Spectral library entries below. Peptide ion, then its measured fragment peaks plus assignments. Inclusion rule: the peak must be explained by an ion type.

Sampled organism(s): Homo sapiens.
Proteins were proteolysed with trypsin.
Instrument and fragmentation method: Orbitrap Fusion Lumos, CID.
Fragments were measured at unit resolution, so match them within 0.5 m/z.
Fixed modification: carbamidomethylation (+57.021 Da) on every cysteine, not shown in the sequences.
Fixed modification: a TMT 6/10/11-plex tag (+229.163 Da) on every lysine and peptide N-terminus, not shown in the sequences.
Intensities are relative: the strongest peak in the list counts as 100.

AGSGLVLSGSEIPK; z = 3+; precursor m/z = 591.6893
473.37=100 y2
474.34=44 y2 isotope
650.79=39 b12^2
477.55=19 b9-H2O^2
376.28=15 y1
521.05=15 b10-H2O^2
714.40=8 b6
827.57=7 b7
1187.67=4 b11
708.60=3 y12^2
How sure: secure, 99%